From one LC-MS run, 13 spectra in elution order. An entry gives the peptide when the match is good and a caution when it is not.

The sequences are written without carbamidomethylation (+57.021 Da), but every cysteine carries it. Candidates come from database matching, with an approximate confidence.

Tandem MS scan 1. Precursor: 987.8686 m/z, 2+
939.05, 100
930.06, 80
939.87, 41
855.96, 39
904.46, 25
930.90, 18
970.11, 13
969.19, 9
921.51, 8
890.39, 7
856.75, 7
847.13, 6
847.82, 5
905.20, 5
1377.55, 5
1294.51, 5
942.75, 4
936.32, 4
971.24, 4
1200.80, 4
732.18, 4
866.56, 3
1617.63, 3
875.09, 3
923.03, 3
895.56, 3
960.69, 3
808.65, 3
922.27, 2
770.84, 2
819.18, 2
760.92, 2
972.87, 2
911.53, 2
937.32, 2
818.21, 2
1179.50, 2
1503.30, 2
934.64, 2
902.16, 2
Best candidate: S(+79.97)PGDEDDKDCKEEENK (confidence 0.90)
Formula: C73H116N21O39PS
Calculated mass: 1973.7198 Da
From protein: Hepatoma-derived growth factor-related protein 3 (Hdgfl3, Q9JMG7)
Species: Mus musculus
Measured neutral mass: 1973.723 Da
Peak assignments:
* 855.96 = y(14)++
* 904.46 = y(15)++
* 936.32 = y(7)
* 937.32 = y(7) isotope
* 939.05 = parent-H3PO4++
* 1294.51 = y(10)

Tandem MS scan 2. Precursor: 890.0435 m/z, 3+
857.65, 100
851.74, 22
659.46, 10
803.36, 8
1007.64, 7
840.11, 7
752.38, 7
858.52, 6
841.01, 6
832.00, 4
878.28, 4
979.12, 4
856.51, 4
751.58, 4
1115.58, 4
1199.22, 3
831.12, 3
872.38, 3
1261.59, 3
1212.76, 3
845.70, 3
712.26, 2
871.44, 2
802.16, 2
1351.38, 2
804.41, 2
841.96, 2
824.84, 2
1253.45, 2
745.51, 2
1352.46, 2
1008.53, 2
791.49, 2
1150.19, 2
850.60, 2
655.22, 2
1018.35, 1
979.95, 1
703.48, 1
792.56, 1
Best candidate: RDS(+79.97)SEGPPGSEGDGGGQSKPSSGGGVDK (confidence 0.60) / RDSS(+79.97)EGPPGSEGDGGGQSKPSSGGGVDK (confidence 0.25)
The site of the modification is ambiguous.
From protein: SNF-related serine/threonine-protein kinase (Snrk, Q8VDU5)
Species: Mus musculus
Measured neutral mass: 2667.109 Da
Peak assignments (first sequence):
* 659.46 = y(15)++
* 712.26 = b(6)
* 803.36 = y(9)
* 804.41 = y(9) isotope
* 857.65 = parent-H3PO4+++
* 878.28 = a(8)
* 979.12 = y(22)++
* 1007.64 = y(23)++
* 1115.58 = y(25)++
* 1199.22 = y(26)++
* 1212.76 = b(27)-H3PO4++
* 1261.59 = b(27)++
* 1351.38 = b(13)
* 1352.46 = b(13) isotope

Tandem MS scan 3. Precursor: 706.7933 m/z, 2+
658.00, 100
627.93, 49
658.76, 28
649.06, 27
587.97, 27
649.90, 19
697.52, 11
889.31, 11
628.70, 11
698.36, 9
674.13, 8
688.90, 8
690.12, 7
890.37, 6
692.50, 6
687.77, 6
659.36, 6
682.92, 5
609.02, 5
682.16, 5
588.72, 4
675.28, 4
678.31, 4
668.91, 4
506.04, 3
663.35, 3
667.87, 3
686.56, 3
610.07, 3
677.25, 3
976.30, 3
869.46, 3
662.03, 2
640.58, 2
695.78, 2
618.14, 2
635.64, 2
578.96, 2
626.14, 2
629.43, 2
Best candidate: SAPTS(+79.97)PCDQELK (confidence 0.50) / SAPT(+79.97)SPCDQELK (confidence 0.30) / S(+79.97)APTSPCDQELK (confidence 0.05)
The site of the modification is ambiguous.
From protein: Protein kinase C epsilon type (Prkce, P16054)
Species: Mus musculus
Measured neutral mass: 1411.572 Da
Peak assignments (first sequence):
* 627.93 = y(10)++
* 658.00 = parent-H3PO4++
* 697.52 = parent-H2O++
* 889.31 = y(7)
* 890.37 = y(7) isotope

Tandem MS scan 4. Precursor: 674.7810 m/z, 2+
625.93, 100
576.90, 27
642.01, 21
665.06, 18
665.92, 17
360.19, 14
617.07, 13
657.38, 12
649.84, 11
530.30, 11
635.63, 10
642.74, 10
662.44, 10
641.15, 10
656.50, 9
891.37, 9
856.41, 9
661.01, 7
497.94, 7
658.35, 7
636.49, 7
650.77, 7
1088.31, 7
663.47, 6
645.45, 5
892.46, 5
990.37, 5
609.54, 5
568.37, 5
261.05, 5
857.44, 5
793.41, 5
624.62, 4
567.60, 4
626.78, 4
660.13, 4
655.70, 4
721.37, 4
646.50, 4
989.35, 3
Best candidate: TGS(+79.97)S(+79.97)PTQGIVNK (confidence 0.65) / T(+79.97)GSS(+79.97)PTQGIVNK (confidence 0.25) / T(+79.97)GS(+79.97)SPTQGIVNK (confidence 0.10)
The site of the modification is ambiguous.
From protein: C-Jun-amino-terminal kinase-interacting protein 3 (Mapk8ip3, Q9ESN9)
Species: Mus musculus
Measured neutral mass: 1347.547 Da
Peak assignments (first sequence):
* 261.05 = y(2)
* 360.19 = y(3)
* 530.30 = y(5)
* 625.93 = parent-H3PO4++
* 721.37 = b(7)-H3PO4
* 856.41 = y(8)
* 857.44 = y(8) isotope
* 891.37 = b(9)-H3PO4
* 892.46 = b(9)-H3PO4 isotope
* 989.35 = b(9)
* 990.37 = b(10)-H3PO4
* 1088.31 = b(10)

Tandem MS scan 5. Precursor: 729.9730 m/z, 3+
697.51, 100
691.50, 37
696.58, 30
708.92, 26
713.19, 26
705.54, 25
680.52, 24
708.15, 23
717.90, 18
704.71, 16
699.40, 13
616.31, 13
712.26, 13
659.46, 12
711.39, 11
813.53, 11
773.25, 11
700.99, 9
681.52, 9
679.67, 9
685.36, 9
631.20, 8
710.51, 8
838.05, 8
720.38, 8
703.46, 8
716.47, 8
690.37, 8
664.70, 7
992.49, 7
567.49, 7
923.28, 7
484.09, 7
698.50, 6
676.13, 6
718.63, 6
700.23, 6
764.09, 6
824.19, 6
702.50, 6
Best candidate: M(+15.99)GPSSSPIPSPS(+79.97)PS(+79.97)PTDSKR (confidence 0.55) / M(+15.99)GPSSSPIPS(+79.97)PSPS(+79.97)PTDSKR (confidence 0.10) / M(+15.99)GPSSSPIPSPS(+79.97)PSPTDS(+79.97)KR (confidence 0.10)
The site of the modification is ambiguous.
Measured neutral mass: 2186.897 Da
Peak assignments (first sequence):
* 616.31 = y(10)++
* 685.36 = y(6)-H2O
* 697.51 = parent-H3PO4+++
* 699.40 = y(12)-H2O++
* 703.46 = y(6)
* 708.15 = y(12)++
* 773.25 = b(8)
* 813.53 = y(14)++
* 992.49 = y(18)++

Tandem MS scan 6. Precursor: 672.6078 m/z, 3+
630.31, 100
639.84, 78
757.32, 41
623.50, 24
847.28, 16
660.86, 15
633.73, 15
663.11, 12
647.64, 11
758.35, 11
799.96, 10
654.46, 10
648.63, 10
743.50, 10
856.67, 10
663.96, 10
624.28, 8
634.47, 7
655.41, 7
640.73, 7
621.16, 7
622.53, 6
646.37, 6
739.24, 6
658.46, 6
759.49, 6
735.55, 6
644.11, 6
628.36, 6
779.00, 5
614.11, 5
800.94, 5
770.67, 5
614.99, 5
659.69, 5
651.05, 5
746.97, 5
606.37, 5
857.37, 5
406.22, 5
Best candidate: MGPSSSPIPS(+79.97)PSPS(+79.97)PTDSK (confidence 0.35) / MGPSSSPIPS(+79.97)PSPSPTDS(+79.97)K (confidence 0.20) / MGPSSSPIPS(+79.97)PS(+79.97)PSPTDSK (confidence 0.15) / MGPSSSPIPSPS(+79.97)PS(+79.97)PTDSK (confidence 0.05)
The site of the modification is ambiguous.
Measured neutral mass: 2014.802 Da
Peak assignments (first sequence):
* 630.31 = y(11)++
* 639.84 = parent-H3PO4+++
* 757.32 = b(8)
* 758.35 = b(8) isotope
* 779.00 = y(14)++

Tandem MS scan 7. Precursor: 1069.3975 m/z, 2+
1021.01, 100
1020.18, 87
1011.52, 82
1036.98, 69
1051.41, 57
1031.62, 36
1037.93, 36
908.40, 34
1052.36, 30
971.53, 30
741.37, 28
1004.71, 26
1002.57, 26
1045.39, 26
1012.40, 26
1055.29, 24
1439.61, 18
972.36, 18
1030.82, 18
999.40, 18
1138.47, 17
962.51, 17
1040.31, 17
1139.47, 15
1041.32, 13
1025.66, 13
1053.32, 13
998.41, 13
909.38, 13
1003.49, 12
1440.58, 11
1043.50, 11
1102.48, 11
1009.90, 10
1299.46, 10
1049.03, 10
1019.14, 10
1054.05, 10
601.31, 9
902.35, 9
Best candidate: ESDS(+79.97)AEGDETES(+79.97)PEQLVR (confidence 0.50) / ES(+79.97)DSAEGDETES(+79.97)PEQLVR (confidence 0.40)
The site of the modification is ambiguous.
Measured neutral mass: 2136.780 Da
Peak assignments (first sequence):
* 601.31 = b(6)-H3PO4
* 741.37 = y(6)
* 902.35 = b(9)-H3PO4
* 908.40 = y(7)
* 909.38 = y(7) isotope
* 1020.18 = parent-H3PO4++
* 1138.47 = y(9)
* 1139.47 = y(9) isotope
* 1299.46 = b(12)-H3PO4
* 1439.61 = y(12)
* 1440.58 = y(12) isotope

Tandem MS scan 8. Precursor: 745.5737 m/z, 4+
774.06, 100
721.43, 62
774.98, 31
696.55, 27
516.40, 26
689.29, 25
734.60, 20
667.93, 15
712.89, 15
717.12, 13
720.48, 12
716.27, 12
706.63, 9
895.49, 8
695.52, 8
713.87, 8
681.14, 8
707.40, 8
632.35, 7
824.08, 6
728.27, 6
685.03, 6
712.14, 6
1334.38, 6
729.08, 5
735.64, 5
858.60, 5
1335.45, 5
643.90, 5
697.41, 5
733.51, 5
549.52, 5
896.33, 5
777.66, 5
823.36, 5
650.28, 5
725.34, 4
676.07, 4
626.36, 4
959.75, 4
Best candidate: AGS(+79.97)PEQEPEEEAVPELDHESIGGHEAR (confidence 0.90)
Formula: C120H184N35O52P
Calculated mass: 2978.2567 Da
From protein: Monocarboxylate transporter 3 (Slc16a8, O35308)
Species: Mus musculus
Measured neutral mass: 2978.266 Da
Peak assignments:
* 516.40 = y(14)+++
* 626.36 = y(6)
* 650.28 = b(6)
* 667.93 = b(12)++
* 681.14 = b(7)-H3PO4
* 721.43 = parent-H3PO4++++
* 725.34 = y(13)++
* 734.60 = y(20)+++
* 774.06 = y(14)++
* 823.36 = y(15)++
* 895.49 = b(17)-H3PO4++ or y(24)+++
* 1334.38 = b(12)

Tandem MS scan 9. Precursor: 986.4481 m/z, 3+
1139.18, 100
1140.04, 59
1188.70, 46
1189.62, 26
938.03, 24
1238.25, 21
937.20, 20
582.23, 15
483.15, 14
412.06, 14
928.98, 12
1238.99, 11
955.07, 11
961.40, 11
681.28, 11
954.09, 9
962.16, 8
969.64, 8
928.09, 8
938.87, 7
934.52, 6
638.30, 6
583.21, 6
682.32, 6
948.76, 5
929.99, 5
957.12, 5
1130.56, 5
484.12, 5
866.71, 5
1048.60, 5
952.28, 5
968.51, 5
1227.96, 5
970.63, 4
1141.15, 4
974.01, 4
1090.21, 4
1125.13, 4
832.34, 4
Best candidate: (-17.03)-QENGAVVPLQAGDGEEGPAPQPHS(+79.97)PPSTK (confidence 0.65) / (-17.03)-QENGAVVPLQAGDGEEGPAPQPHSPPS(+79.97)TK (confidence 0.15) / (-17.03)-QENGAVVPLQAGDGEEGPAPQPHSPPST(+79.97)K (confidence 0.05)
The site of the modification is ambiguous.
From protein: Proline-rich transmembrane protein 2 (Prrt2, E9PUL5)
Species: Mus musculus
Measured neutral mass: 2956.322 Da
Peak assignments (first sequence):
* 412.06 = b(4)
* 483.15 = b(5)
* 484.12 = b(5) isotope
* 582.23 = b(6)
* 583.21 = b(6) isotope
* 681.28 = b(7)
* 682.32 = b(7) isotope
* 832.34 = y(8)-H3PO4
* 866.71 = b(18)++
* 934.52 = y(18)++
* 954.09 = parent-H3PO4+++
* 961.40 = y(19)-NH3++ or y(19)-H2O++
* 969.64 = y(19)++
* 1139.18 = y(22)++
* 1188.70 = y(23)++
* 1238.25 = y(24)++

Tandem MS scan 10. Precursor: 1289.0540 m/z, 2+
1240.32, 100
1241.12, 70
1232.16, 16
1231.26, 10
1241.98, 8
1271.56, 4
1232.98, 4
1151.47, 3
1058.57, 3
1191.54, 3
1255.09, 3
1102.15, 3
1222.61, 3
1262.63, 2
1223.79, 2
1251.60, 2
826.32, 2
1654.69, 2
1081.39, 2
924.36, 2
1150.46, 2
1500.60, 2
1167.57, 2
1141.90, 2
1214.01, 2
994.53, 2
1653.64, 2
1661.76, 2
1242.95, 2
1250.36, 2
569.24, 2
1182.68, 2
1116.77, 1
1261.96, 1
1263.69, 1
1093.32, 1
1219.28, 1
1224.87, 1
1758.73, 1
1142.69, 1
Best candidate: YNSPELDEEGYSIRPEEPGS(+79.97)TK (confidence 0.60) / YNSPELDEEGYSIRPEEPGST(+79.97)K (confidence 0.25)
The site of the modification is ambiguous.
From protein: SH3-containing GRB2-like protein 3-interacting protein 1 (Sgip1, Q8VD37)
Species: Mus musculus
Measured neutral mass: 2576.093 Da
Peak assignments (first sequence):
* 569.24 = y(5)
* 826.32 = y(8)-H3PO4
* 924.36 = y(8)
* 1182.68 = y(11)-H3PO4
* 1240.32 = parent-H3PO4++
* 1262.63 = y(11)-H2O

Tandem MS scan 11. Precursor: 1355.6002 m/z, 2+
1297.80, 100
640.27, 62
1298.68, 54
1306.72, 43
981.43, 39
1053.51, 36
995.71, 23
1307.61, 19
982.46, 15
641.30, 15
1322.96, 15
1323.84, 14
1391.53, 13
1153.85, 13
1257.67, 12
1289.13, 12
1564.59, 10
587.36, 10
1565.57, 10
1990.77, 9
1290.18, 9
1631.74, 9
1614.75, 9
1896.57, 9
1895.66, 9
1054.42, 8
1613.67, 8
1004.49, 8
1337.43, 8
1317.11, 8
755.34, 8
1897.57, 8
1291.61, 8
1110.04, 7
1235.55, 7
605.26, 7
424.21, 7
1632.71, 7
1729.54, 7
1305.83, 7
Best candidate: GAIYSIPISEDGGGGSST(+79.97)PEDPAEAPR (confidence 0.35) / GAIYSIPISEDGGGGSS(+79.97)TPEDPAEAPR (confidence 0.25) / GAIYSIPISEDGGGGS(+79.97)STPEDPAEAPR (confidence 0.20)
The site of the modification is ambiguous.
From protein: Brevican core protein (Bcan, Q61361)
Species: Mus musculus
Measured neutral mass: 2709.186 Da
Peak assignments (first sequence):
* 587.36 = b(6)-H2O
* 605.26 = b(6)
* 640.27 = y(6)
* 641.30 = y(6) isotope
* 755.34 = y(7)
* 981.43 = y(9)
* 982.46 = y(9) isotope
* 1004.49 = y(21)-H3PO4++
* 1053.51 = y(21)++
* 1110.04 = y(22)++
* 1153.85 = y(23)++
* 1291.61 = y(25)++
* 1306.72 = parent-H3PO4++
* 1564.59 = y(16)
* 1565.57 = y(16) isotope
* 1631.74 = b(18)-H3PO4
* 1632.71 = b(18)-H3PO4 isotope
* 1729.54 = b(18)
* 1895.66 = y(19)
* 1896.57 = y(19) isotope
* 1990.77 = y(20)-H2O

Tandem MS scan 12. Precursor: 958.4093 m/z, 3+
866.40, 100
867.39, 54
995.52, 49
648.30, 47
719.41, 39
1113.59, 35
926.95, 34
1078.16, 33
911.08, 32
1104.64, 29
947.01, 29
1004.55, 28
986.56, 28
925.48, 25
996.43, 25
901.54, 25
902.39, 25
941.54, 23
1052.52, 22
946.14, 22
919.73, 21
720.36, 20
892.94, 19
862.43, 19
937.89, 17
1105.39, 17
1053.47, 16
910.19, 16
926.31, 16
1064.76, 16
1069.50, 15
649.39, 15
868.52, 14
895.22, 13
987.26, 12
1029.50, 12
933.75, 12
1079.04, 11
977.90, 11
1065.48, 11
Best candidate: SEDDSAKFDS(+79.97)NEEDTASVFAPSFGLK (confidence 0.25) / SEDDSAKFDSNEEDT(+79.97)ASVFAPSFGLK (confidence 0.15) / S(+79.97)EDDSAKFDSNEEDTASVFAPSFGLK (confidence 0.10) / SEDDS(+79.97)AKFDSNEEDTASVFAPSFGLK (confidence 0.05)
The site of the modification is ambiguous.
Measured neutral mass: 2872.206 Da
Peak assignments (first sequence):
* 648.30 = y(6)
* 649.39 = y(6) isotope
* 719.41 = y(7)
* 720.36 = y(7) isotope
* 862.43 = b(16)-H3PO4++
* 866.40 = y(8)
* 867.39 = y(8) isotope
* 911.08 = b(16)++
* 995.52 = b(18)-H2O++ or b(9)
* 1004.55 = b(18)++
* 1052.52 = y(10)
* 1053.47 = y(10) isotope
* 1078.16 = b(19)++
* 1113.59 = b(20)++

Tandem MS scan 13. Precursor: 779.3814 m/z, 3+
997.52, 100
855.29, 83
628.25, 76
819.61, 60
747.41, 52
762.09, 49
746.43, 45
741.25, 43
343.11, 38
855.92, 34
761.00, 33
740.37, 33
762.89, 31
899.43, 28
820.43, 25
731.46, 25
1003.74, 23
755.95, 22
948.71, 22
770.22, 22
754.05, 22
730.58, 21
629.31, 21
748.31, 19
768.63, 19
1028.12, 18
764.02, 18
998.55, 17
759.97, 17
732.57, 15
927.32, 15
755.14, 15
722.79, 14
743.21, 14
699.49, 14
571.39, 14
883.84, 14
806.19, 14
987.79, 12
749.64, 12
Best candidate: TALPTS(+79.97)GSSTGELELLAGEVPAR (confidence 0.20) / T(+79.97)ALPTSGSSTGELELLAGEVPAR (confidence 0.10) / TALPT(+79.97)SGSSTGELELLAGEVPAR (confidence 0.10) / TALPTSGSS(+79.97)TGELELLAGEVPAR (confidence 0.05)
The site of the modification is ambiguous.
Measured neutral mass: 2335.122 Da
Peak assignments (first sequence):
* 343.11 = y(3)
* 571.39 = y(5)
* 628.25 = y(6)
* 629.31 = y(6) isotope
* 699.49 = y(7)
* 746.43 = parent-H3PO4+++
* 754.05 = b(15)-H2O++
* 806.19 = b(17)-H3PO4++ or y(16)-H2O++
* 819.61 = b(16)++
* 855.29 = b(17)++
* 883.84 = b(18)++
* 899.43 = b(19)-H3PO4++
* 927.32 = y(18)++
* 948.71 = b(20)-H3PO4++
* 997.52 = b(20)++

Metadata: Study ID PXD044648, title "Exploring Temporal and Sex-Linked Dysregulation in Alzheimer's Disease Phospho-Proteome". The sample derives from Mus musculus. Sample details: material: hippocampus; time: 9 months of age; extract: TiO2-enriched phosphopeptides. Proteins were cut into peptides with trypsin. The peptide ions were fragmented by CID; the mass spectrometer was LTQ Orbitrap Elite. Fragment m/z values are accurate only to about 0.5.